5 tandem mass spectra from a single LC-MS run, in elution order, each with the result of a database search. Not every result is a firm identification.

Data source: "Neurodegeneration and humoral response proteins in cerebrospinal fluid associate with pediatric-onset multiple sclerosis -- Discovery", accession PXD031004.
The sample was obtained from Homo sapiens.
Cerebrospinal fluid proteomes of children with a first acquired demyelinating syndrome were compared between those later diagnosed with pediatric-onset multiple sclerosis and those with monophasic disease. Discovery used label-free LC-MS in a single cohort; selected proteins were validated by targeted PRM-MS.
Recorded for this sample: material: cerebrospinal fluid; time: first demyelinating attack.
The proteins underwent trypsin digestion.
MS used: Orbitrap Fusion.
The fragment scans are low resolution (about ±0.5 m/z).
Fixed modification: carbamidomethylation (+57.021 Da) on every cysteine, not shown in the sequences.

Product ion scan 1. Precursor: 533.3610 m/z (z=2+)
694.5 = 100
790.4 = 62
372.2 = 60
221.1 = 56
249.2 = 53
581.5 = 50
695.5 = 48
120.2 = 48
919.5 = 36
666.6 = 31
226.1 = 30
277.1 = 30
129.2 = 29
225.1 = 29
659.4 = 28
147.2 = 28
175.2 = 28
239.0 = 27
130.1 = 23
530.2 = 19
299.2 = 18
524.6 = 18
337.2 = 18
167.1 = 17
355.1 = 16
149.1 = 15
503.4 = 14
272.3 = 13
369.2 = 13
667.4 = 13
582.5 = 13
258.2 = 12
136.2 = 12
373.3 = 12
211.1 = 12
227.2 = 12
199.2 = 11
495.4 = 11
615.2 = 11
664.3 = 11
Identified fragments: 694.5 b6, 372.2 y3, 581.5 b5, 695.5 b6 isotope, 919.5 b8, 129.2 a1 or y1-H2O, 147.2 y1, 239.0 b2-NH3, 524.6 parent-H2O^2, 355.1 y3-NH3, 369.2 b3, 582.5 b5 isotope, 258.2 y2-NH3, 373.3 y3 isotope
Sequence: RVIVLLPQK [favoured, 75%] / another sequence or form [outside chance, 25%]

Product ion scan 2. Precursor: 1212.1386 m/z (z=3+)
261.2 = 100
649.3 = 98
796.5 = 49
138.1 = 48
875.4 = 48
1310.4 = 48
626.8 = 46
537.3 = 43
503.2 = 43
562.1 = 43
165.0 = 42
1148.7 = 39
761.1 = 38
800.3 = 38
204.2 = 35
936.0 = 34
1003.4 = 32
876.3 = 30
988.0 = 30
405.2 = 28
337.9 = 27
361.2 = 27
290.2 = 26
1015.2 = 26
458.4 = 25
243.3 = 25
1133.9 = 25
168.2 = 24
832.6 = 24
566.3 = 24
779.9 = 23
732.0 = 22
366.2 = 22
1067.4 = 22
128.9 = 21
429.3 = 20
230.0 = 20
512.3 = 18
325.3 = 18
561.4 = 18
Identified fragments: 261.2 y2, 649.3 b5, 875.4 y8, 503.2 b4-NH3 or y9^2, 876.3 y8 isotope, 405.2 b3, 243.3 y2-H2O, 832.6 y15-H2O^2, 325.3 b5^2, 561.4 y5
Sequence: M(ox)QEDEFDQGNQEQEDNSNAEM(ox)EEENASNVNK [probable, 90%]
Share of listed intensity explained: 32%

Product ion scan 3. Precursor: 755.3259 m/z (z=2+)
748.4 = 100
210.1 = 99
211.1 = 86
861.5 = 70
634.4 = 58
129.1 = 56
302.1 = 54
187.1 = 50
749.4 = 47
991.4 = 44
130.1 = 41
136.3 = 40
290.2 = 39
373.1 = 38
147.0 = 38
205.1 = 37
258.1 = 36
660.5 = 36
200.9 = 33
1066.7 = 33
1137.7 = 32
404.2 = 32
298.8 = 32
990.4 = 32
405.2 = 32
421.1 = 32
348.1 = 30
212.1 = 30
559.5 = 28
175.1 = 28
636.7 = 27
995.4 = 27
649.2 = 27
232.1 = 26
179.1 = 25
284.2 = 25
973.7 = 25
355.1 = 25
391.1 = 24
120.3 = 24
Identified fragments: 748.4 y7, 861.5 y8, 634.4 y6, 302.1 b3, 749.4 y7 isotope, 373.1 b4, 1137.7 y10, 990.4 y9, 559.5 y5-H2O, 175.1 y1, 649.2 b6, 232.1 y2, 284.2 b3-H2O, 355.1 b4-H2O, 120.3 F immonium
Sequence: DGEAFEINGTEDGR [secure, 99%]
Share of listed intensity explained: 38%

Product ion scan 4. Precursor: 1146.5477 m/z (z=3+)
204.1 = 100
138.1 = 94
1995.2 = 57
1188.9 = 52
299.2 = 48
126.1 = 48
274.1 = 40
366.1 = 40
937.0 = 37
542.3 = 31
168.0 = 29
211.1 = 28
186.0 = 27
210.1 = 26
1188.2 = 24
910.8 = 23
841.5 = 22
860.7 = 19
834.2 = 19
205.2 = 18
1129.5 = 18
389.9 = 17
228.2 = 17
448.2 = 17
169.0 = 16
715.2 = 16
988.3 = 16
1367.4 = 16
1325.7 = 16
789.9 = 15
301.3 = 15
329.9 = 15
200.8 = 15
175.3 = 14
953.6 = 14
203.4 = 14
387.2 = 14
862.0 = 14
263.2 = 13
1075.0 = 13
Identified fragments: 299.2 b3, 274.1 y2, 542.3 y5, 211.1 b2-NH3, 210.1 b2-H2O, 1188.2 y23^2, 228.2 b2, 1325.7 y26^2, 789.9 y15^2, 175.3 y1, 1075.0 y21^2
Sequence: VQALNDM(ox)GFAPEPAVVM(ox)GHSGEDLPMVAPGNVR [favoured, 70%] / VQALNDM(ox)GFAPEPAVVMGHSGEDLPM(ox)VAPGNVR [outside chance, 15%]
Same sequence; the site is what is uncertain.

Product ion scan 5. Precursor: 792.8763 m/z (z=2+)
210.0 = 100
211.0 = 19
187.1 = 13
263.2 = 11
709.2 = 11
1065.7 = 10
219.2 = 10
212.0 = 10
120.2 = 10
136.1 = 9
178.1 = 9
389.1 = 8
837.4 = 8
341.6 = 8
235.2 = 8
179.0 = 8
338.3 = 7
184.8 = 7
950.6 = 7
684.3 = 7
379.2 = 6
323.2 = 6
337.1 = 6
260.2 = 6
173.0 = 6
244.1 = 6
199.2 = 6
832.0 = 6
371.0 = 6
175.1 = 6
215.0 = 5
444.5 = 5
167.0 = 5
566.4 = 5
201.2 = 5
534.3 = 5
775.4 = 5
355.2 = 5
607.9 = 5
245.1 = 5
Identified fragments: 263.2 b2, 709.2 y5, 1065.7 y8, 136.1 Y immonium, 389.1 b4-H2O, 837.4 y6, 235.2 a2, 338.3 y2, 950.6 y7, 379.2 a4, 175.1 y1
Sequence: FDGSIDLQANWYR [secure, 99%]
Share of listed intensity explained: 23%